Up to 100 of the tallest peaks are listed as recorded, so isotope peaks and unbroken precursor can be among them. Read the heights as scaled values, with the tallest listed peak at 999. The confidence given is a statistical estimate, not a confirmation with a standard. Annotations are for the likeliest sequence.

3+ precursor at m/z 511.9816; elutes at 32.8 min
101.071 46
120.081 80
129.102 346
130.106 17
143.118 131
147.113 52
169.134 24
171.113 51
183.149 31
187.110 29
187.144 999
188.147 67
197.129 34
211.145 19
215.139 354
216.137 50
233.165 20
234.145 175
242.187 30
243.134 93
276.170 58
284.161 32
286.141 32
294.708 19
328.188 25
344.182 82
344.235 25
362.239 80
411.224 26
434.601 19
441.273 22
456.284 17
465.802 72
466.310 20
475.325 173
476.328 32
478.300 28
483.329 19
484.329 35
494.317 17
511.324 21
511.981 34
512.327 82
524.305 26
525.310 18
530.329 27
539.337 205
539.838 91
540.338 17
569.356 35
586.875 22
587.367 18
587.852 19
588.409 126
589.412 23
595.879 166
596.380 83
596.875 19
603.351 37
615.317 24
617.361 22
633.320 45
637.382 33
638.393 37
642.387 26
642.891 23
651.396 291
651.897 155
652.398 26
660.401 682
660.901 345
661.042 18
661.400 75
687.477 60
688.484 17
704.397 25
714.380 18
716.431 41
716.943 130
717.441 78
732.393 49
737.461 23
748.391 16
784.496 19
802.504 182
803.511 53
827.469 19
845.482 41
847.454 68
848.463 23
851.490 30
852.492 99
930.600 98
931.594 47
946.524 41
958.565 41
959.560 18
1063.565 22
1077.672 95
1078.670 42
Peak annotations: [(147.113, "y1 +K"), (234.145, "y2 +S"), (362.239, "y3 +K"), (475.325, "y4 +L"), (588.409, "y5 +I"), (294.708, "y5²⁺"), (687.477, "y6 +V"), (802.504, "y7 +D"), (930.600, "y8 +K"), (465.802, "y8²⁺"), (1077.672, "y9 +F"), (539.337, "y9²⁺"), (595.879, "y10²⁺ +I"), (660.401, "y11²⁺ +E"), (716.943, "y12²⁺ +L"), (478.300, "y12³⁺"), (215.139, "b2 +TL"), (344.182, "b3 +E"), (847.454, "b7"), (946.524, "b8 +V"), (129.102, "y1-H2O"), (216.137, "y2-H2O"), (784.496, "y7-H2O"), (530.329, "y9-H2O²⁺"), (586.875, "y10-H2O²⁺"), (587.367, "y10-NH3²⁺"), (651.396, "y11-H2O²⁺"), (197.129, "b2-H2O"), (642.387, "b11-NH3²⁺"), (187.144, "a2"), (511.981, "p³⁺"), (242.187, "int(LK)"), (243.134, "int(LE)"), (276.170, "int(FK)"), (328.188, "int(DVI)"), (441.273, "int(DVIL)"), (456.284, "int(KDVI)"), (120.081, "immonium F"), (130.106, "y1-H2O M+1"), (188.147, "a2 M+1"), (476.328, "y4 M+1"), (539.838, "y9²⁺ M+1"), (540.338, "y9²⁺ M+2"), (589.412, "y5 M+1"), (596.380, "y10²⁺ M+1"), (642.891, "b11-NH3²⁺ M+1"), (651.897, "y11-H2O²⁺ M+1"), (652.398, "y11-H2O²⁺ M+2"), (660.901, "y11²⁺ M+1"), (661.400, "y11²⁺ M+2"), (688.484, "y6 M+1"), (717.441, "y12²⁺ M+1"), (803.511, "y7 M+1"), (848.463, "b7 M+1"), (1078.670, "y9 M+1")]
Leading candidate: TLEIFKDVILKSK, probability 0.99
Explained intensity: 81%
Bonds covered: 12 of 12
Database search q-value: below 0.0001
Protein: Phosphoglycerate kinase (pgk, F0RHC6)
Position in protein: 300-312
Organism: Cellulophaga lytica
Precursor neutral mass: 1532.923 Da
Residues whose order the peaks leave open: none

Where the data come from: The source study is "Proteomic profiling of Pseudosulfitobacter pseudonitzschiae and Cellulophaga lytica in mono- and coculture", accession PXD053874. Organisms in this study: Cellulophaga lytica and Pseudosulfitobacter pseudonitzschiae. Sample conditions: material: cells from agar colonies; medium: RMAR agar (1.2% agar). Digestion enzyme: trypsin. The spectra come from Orbitrap Exploris 480, and fragmentation was by HCD.